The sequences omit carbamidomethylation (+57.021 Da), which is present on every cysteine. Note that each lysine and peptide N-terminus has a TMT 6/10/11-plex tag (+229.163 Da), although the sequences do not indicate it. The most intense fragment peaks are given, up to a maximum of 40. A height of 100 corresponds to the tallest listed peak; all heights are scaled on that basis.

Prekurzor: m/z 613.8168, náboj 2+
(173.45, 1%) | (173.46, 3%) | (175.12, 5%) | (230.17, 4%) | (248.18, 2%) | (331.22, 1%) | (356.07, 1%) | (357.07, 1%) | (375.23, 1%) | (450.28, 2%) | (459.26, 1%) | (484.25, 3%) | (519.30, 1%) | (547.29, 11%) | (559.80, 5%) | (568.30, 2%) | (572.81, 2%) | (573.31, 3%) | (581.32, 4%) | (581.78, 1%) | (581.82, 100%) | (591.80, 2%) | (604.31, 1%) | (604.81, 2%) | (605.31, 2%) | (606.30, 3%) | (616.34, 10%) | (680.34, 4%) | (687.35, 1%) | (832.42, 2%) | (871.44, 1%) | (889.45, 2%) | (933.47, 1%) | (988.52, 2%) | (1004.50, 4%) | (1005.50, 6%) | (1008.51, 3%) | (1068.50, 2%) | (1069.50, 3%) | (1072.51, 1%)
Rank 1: TTN[Deamidated]GM[Oxidation]TTVR (confidence 98%)
Formula: C46[13C]4H88N13[15N]O19S
Error: +1.2 ppm
Share of listed intensity explained: 73%
Backbone bonds with an ion: 5 of 8
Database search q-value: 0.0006
Protein match: Solute carrier family 15 member 2 (SLC15A2, Q16348)
Order taken from the database: T2-N3, M5-T6, T7-V8
Annotated peaks: y1 (175.12), tag ion (230.17), b1 (331.22), y3 (375.23), y4-NH3 (459.26), a3 (519.30), b3 (547.29), p-CH4SO++ (581.82), b4 (604.31), p-H2O++ (604.81), p-H2O++ 13C (605.31), y6-CH4SO (616.34), y6 (680.34), b5-CH4SO (687.35), y8-CH4SO (832.42), b7-CH4SO (889.45), b8-CH4SO (988.52)

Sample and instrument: Sample: Homo sapiens. Conditions of this sample: material: sperm from semen; clinical group: normal. Digestion: trypsin. Fragmentation was carried out by HCD, with Orbitrap Fusion as the instrument.